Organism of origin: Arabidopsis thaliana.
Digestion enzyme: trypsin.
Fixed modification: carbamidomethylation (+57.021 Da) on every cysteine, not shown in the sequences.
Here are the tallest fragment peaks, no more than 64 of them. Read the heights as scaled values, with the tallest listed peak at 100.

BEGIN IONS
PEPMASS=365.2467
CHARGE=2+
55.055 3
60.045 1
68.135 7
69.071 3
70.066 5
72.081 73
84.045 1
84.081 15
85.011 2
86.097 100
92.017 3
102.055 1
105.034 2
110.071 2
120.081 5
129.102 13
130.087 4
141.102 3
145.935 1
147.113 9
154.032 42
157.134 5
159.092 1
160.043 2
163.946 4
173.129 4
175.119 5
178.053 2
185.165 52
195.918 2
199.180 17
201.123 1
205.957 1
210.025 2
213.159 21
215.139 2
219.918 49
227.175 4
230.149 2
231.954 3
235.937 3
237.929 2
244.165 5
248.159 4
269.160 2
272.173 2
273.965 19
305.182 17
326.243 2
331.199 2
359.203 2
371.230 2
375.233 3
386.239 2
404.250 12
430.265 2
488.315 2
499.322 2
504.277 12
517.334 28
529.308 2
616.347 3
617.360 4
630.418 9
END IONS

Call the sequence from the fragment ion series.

The precursor ion (m/z 365.2467, charge 2+) has a neutral mass of 728.479 Da.

Take water plus a proton (19.018) as the start and read the y series from the C-terminus:
y1 147.113: +128.095 = K
y2 248.159: +101.046 = T
y3 305.182: +57.023 = G
y4 404.250: +99.068 = V
y5 517.334: +113.084 = L/I
y6 630.418: +113.084 = L/I
Subtracting the last y ion from MH+: 99.07 = V

b series from the N-terminal end, starting value H+ (1.007):
b2 213.159: +212.152 = a mass that would fit L/I + V
b3 326.243: +113.084 = L/I

VLLVGTK, calculated mass 728.480 Da, is the peptide that was matched. Note that the steps do not separate L from I.

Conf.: confident, 99%
Marked peaks: 147.11 = y1, 248.16 = y2, 305.18 = y3, 404.25 = y4, 517.33 = y5, 630.42 = y6, 213.16 = b2, 326.24 = b3, 129.10 = y1-H2O, 130.09 = y1-NH3, 230.15 = y2-H2O, 386.24 = y4-H2O, 499.32 = y5-H2O, 185.17 = a2, 199.18 = internal LL-CO, 227.18 = internal LL, 371.23 = internal LVGT, 72.08 = immonium V, 84.08 = immonium K-NH3, 86.10 = immonium L/I